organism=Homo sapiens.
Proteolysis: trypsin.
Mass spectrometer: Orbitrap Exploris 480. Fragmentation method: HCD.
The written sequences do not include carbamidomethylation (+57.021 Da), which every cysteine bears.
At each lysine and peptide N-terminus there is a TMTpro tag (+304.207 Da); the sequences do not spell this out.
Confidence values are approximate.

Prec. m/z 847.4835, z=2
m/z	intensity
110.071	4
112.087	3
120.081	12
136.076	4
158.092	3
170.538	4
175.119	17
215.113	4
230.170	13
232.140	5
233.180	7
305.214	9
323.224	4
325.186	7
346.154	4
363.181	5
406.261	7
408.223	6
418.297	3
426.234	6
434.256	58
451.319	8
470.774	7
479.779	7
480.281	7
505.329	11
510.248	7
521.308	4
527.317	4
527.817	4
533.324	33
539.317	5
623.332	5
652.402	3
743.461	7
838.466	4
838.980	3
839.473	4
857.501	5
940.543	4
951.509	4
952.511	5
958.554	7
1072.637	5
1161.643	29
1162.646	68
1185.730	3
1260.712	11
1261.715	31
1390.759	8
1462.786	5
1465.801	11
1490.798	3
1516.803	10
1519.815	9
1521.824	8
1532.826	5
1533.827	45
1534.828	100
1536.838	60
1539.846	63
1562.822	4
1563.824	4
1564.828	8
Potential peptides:
  EVPLNTIIFMGR, 99%
Modified residues: only the fixed ones; Formula: C71[13C]7H129N17[15N]2O20S; Calculated monoisotopic mass: 1692.9558 Da; Error: -2.0 ppm; Intensity explained: 33%; Bond coverage: 10 of 11; Protein match: Antithrombin-III (SERPINC1, P01008); Protein's organism: Homo sapiens; Order not fixed by the main ion series: P3-L4
Matched peaks: 112.087 imm(R-NH3), 120.081 imm(F), 158.092 y1-NH3, 175.119 y1, 215.113 y2-NH3, 232.140 y2, 305.214 cleaved tag, 325.186 int(PLN), 346.154 y3-NH3, 363.181 y3, 406.261 a1, 426.234 int(PLNT), 434.256 b1, 505.329 a2, 510.248 y4, 533.324 b2, 539.317 int(PLNTI), 623.332 y5, 652.402 int(PLNTII), 743.461 b4, 857.501 b5, 940.543 b6-H2O, 951.509 y8, 958.554 b6, 1161.643 y10, 1260.712 y11